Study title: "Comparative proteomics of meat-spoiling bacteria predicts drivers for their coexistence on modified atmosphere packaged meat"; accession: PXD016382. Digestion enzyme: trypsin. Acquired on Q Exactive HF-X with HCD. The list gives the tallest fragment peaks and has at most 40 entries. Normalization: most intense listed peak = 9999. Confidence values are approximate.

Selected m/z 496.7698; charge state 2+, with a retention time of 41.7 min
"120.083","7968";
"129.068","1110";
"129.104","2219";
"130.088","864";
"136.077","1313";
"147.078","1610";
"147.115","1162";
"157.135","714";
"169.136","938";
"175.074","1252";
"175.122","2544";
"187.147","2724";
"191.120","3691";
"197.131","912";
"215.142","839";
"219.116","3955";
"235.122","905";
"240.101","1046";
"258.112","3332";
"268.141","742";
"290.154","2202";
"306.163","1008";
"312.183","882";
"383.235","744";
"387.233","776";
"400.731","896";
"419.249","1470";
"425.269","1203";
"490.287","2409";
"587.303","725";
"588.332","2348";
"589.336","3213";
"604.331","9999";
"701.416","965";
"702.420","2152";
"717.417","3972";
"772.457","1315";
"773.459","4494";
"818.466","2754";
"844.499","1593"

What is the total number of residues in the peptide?
It has 9 residues.

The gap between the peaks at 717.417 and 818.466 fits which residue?
Spacing 101.049 -> threonine (T), residue mass 101.048.

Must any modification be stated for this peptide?
No, none to report.

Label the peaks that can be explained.
175.122 [y1]; 306.163 [y2]; 419.249 [y3]; 490.287 [y4]; 604.331 [y5]; 717.417 [y6]; 818.466 [y7]; 175.074 [b2]; 587.303 [y5-NH3]; 400.731 [y7-H2O^2]; 258.112 [b3-H2O]; 147.078 [a2]

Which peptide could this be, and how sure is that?
SSTINALMR
Probability correct: 99%
Alternative assignments: none
Another precursor seems to contribute: FAALYLHR (2+, m/z 495.79): 219.116 [b2]; 290.154 [b3]; 312.183 [y2]; 425.269 [y3]; 588.332 [y4]; 701.416 [y5]; 772.457 [y6]